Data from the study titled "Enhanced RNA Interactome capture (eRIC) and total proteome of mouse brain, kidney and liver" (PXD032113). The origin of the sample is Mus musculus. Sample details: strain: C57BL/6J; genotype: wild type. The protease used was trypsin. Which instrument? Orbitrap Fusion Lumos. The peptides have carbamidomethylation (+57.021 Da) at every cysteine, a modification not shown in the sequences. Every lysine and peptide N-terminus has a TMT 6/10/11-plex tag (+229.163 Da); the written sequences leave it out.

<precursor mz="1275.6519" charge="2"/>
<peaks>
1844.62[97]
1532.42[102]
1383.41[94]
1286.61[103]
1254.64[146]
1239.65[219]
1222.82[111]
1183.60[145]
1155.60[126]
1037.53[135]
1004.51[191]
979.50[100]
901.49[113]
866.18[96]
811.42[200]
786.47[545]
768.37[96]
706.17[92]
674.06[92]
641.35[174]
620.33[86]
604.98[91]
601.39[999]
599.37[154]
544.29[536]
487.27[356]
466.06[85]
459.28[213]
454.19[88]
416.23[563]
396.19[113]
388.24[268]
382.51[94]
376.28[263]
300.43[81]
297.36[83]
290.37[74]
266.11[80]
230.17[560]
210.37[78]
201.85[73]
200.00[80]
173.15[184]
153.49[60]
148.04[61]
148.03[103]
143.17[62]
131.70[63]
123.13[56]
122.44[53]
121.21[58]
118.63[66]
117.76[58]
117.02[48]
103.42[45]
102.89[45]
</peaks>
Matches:
#1 GEAGPP(+15.99)GPAGFAGPP(+15.99)GADGQPGAK - likely, 70%
#2 something else - long shot, 30%
Annotated peaks: 230.17 is tag ion, 376.28 is y1+, 388.24 is a2+, 396.19 is internal-P(+15.99)GPAG, 416.23 is b2+, 454.19 is internal-PP(+15.99)GAD, 459.28 is a3+, 487.27 is b3+, 544.29 is b4+, 601.39 is y4+, 641.35 is b5+, 786.47 is y6+, 811.42 is b7+, 901.49 is y7+, 979.50 is b9+, 1155.60 is a11+, 1183.60 is b11+, 1239.65 is y11+, 1254.64 is b12+